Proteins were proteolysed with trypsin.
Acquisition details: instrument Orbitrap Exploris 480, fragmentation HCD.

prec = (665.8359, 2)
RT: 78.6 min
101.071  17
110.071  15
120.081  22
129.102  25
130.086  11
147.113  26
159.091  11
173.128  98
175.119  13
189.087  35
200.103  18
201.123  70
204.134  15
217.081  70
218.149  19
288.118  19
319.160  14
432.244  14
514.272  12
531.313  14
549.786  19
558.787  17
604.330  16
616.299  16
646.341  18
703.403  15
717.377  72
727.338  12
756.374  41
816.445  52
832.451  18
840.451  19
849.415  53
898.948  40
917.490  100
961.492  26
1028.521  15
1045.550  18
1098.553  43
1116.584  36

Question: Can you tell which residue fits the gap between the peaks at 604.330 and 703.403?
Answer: They sit 99.073 apart, and that matches valine (V) (residue mass 99.068).

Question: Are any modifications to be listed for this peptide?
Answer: No, none to report.

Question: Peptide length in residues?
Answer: The peptide is 12 residues long.

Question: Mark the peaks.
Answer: immonium H 110.071, immonium F 120.081, y1-H2O 129.102, y1-NH3 130.086, y1 147.113, y2-NH3 201.123, y2 218.149, y10-H2O 2+ 549.786, y10 2+ 558.787, y6 604.330, y11 2+ 616.299, y7 703.403, b6 727.338, y8 840.451, y10-H2O 1098.553

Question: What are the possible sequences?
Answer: VDFEHVADSIAK, 99%
Likely interfering peptide: SEAQTVADVLDGK [z=2] - y2 204.134, b2 217.081, b3 288.118, y3 319.160, y4 432.244, y5 531.313, y6 646.341, y7 717.377, y8 816.445, y9 917.490, y10 1045.550, y11 1116.584